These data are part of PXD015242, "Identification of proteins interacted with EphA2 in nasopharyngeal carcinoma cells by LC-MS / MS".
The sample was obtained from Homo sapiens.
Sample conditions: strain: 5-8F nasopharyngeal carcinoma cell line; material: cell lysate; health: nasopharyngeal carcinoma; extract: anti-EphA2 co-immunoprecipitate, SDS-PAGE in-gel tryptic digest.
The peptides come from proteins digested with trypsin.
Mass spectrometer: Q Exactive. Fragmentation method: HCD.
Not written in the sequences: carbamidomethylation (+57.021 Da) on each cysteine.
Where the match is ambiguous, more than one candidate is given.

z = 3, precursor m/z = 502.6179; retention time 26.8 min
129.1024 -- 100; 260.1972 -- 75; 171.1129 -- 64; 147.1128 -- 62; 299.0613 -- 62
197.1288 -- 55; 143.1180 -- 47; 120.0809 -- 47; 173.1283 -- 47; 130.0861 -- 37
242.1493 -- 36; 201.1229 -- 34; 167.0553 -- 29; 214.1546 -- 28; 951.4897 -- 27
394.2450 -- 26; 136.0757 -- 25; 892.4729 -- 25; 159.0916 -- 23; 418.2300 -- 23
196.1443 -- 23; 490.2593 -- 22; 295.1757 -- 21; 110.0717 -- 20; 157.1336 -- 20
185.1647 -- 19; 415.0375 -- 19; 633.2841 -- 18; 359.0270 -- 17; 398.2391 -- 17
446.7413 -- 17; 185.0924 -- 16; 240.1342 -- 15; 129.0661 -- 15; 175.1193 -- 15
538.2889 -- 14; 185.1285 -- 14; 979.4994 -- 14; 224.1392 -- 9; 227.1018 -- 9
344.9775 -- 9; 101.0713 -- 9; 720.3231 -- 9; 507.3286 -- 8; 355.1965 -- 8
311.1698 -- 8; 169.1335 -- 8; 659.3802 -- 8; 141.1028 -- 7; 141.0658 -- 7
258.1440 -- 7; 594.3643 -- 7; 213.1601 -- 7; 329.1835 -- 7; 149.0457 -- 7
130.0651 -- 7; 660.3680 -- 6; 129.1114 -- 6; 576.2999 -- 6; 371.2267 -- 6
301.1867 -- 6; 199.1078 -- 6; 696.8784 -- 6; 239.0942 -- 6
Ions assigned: 147.1128 y(1) | 418.2300 y(4) | 660.3680 y(6) | 951.4897 y(9) | 696.8784 y(14)²⁺ | 171.1129 b(2) | 242.1493 b(3) | 129.1024 y(1)-H2O | 130.0861 y(1)-NH3 | 224.1392 b(3)-H2O | 594.3643 b(7)-H2O | 143.1180 a(2) | 214.1546 a(3) | 240.1342 internal SLG-H2O | 258.1440 internal SLG | 329.1835 internal GALS | 371.2267 internal LSLG | 120.0809 F immonium
Leading candidate: LGALSLGSFNKPSSK
Assignment confidence: secure, 99%
PTMs: none; Molecular formula: C67H112N18O21; Error: +4.6 ppm; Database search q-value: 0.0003; Species: Homo sapiens